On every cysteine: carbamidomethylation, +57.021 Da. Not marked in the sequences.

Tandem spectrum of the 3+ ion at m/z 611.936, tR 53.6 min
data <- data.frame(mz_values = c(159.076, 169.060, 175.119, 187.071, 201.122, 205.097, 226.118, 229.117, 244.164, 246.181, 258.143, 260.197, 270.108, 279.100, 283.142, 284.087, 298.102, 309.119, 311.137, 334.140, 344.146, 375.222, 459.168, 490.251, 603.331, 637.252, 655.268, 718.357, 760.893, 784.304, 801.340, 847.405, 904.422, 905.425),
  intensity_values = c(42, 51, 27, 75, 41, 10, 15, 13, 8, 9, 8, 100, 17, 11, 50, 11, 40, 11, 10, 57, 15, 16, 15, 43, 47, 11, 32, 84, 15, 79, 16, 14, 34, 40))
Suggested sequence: EGEGDKGEQGEDLDDIK (0.99)
Mods: none
Elemental formula: C73H116N20O35
Calculated monoisotopic mass: 1832.7912 Da
Share of listed intensity explained: 69%
Backbone bonds with an ion: 8 of 16
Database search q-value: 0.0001
Organism: Ruegeria pomeroyi
Residues the ladder does not order: E1-G2, E3-Q9, I16-K17
Annotation:
- 260.20: y2
- 375.22: y3
- 490.25: y4
- 603.33: y5
- 718.36: y6
- 847.41: y7
- 904.42: y8
- 187.07: b2
- 169.06: b2-H2O
- 298.10: b3-H2O
- 655.27: b7-H2O
- 784.30: b8-H2O
- 159.08: a2
- 201.12: DL-CO internal
- 229.12: DL internal
- 344.15: DLD internal
- 459.17: DLDD internal

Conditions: Species in the dataset: Alteromonas macleodii and Ruegeria pomeroyi DSS-3. Sample conditions: strain: DSS-3; material: cells; medium: acetate. The digest was prepared with trypsin. Mass spectrometer used: Orbitrap Fusion.